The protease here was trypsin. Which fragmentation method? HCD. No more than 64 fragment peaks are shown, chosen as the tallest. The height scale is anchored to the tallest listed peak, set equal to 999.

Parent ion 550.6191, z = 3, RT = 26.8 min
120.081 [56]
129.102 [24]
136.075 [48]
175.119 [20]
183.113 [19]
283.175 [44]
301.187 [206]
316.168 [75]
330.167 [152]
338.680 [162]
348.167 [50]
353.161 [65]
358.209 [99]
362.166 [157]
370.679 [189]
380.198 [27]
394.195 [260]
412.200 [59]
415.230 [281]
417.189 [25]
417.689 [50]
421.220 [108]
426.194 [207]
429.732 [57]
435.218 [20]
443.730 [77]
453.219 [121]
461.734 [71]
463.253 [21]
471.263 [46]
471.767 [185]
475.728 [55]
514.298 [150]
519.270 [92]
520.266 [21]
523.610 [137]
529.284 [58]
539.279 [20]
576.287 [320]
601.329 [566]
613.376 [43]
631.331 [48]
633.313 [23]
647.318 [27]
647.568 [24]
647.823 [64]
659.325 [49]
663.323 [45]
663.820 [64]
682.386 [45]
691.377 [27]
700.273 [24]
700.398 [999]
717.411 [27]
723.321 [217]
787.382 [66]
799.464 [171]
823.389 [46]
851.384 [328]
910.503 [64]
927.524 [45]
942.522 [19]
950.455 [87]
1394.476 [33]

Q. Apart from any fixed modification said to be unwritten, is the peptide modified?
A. Yes. Present: methylation on R2 and oxidation on M7.

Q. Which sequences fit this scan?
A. GR[Methyl]GSFGM[Oxidation]QVVSVGGPGK
Match confidence: confident

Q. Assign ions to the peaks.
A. y8 (700.398); y7 (601.329); b8 (851.384); b6 (576.287); y5 (415.230); b7 (723.321); b8++ (426.194); y3 (301.187); y9 (799.464); b7++ (362.166); y6 (514.298); y4 (358.209); b5 (519.270); b9 (950.455); b8-CH4SO (787.382); b7-H2O++ (353.161); y10-NH3 (910.503); precursor-CH4SO+++ (529.284); immonium F (120.081); b9++ (475.728); b7-CH4SO (659.325); a8 (823.389); y10 (927.524); y8-H2O (682.386); y3-H2O (283.175); b8-H2O++ (417.189); y1-H2O (129.102)

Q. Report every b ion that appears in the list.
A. b5, b6, b7, b8 and b9.

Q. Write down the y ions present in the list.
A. y3, y4, y5, y6, y7, y8, y9 and y10.

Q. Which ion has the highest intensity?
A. The peak at m/z 700.398 is y8: the last 8 residues (VSVGGPGK), charge 1+.